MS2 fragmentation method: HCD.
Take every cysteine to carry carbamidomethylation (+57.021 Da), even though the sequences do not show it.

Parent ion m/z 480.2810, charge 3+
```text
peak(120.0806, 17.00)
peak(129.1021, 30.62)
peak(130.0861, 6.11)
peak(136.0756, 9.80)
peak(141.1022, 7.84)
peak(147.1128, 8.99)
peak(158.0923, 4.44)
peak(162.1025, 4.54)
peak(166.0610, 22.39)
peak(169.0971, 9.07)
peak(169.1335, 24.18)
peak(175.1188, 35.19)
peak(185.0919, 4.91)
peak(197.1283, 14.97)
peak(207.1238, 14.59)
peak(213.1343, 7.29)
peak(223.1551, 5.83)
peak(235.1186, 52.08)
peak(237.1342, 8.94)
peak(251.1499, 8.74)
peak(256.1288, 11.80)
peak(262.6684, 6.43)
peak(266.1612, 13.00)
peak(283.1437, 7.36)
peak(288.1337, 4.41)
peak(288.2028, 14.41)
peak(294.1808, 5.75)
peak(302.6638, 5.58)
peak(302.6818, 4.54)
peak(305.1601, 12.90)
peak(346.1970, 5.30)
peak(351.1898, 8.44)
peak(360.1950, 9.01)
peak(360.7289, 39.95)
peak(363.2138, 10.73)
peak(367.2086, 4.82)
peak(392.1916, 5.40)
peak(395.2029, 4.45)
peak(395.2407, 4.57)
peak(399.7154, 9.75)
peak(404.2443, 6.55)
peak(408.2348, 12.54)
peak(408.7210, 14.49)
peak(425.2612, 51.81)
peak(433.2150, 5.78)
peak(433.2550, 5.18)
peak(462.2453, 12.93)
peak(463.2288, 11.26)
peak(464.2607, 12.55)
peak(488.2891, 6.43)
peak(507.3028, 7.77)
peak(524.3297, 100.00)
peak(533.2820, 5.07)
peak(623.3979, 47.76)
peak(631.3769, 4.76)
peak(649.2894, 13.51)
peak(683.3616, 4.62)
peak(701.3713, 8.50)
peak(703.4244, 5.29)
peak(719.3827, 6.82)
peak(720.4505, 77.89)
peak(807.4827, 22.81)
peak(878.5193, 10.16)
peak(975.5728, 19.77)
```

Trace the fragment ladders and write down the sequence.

Converting the precursor at m/z 480.2810 (3+) to neutral mass gives 1437.821 Da.

y series, read from the C-terminus, starting from water plus a proton (19.018):
y1 175.1188: +156.1010 = R
y2 288.2028: +113.0840 = L/I
y3 425.2612: +137.0584 = H
y4 524.3297: +99.0685 = V
y5 623.3979: +99.0682 = V
y6 720.4505: +97.0526 = P
y7 807.4827: +87.0322 = S
y8 878.5193: +71.0366 = A
y9 975.5728: +97.0535 = P
Step from the final y ion to the whole peptide (MH+): 463.26 = residues left unassigned

With a proton (1.007) as the starting point, the b ladder from the N-terminus reads:
b2 235.1186: +234.1113 = perhaps A + Y, or F + S, or H + P (order unknown)
b3 363.2138: +128.0952 = K
b4 464.2607: +101.0469 = T
b 719.3827: +255.1220 = residues left unassigned

From these steps alone: <gap 234.1113>KTPASPVVHLR. L stands for leucine or isoleucine, which have the same mass.

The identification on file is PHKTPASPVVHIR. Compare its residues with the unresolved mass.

PH accounts for the 234.1113 gap (calc. 234.112).
The whole peptide comes to 1437.820 Da, against 1437.821 measured.

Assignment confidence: secure
Labelled peaks:
141.1022 internal-PA-28
158.0923 y1-17
169.0971 internal-PA
169.1335 internal-PV-28
175.1188 y1
185.0919 internal-SP
197.1283 internal-PV
207.1238 a2
213.1343 y3^2
223.1551 internal-HI-28
235.1186 b2
237.1342 internal-VH
251.1499 internal-HI
256.1288 internal-PAS
262.6684 y4^2
266.1612 internal-HK
288.2028 y2
351.1898 b7-18^2
360.1950 b7^2
360.7289 y6^2
363.2138 b3
367.2086 internal-HKT
395.2407 y7-18^2
399.7154 b8-18^2
404.2443 y7^2
408.2348 y3-17
408.7210 b8^2
425.2612 y3
433.2550 internal-PVVH
464.2607 b4
488.2891 y9^2
507.3028 y4-17
524.3297 y4
623.3979 y5
701.3713 b7-18
703.4244 y6-17
719.3827 b7
720.4505 y6
807.4827 y7
878.5193 y8
975.5728 y9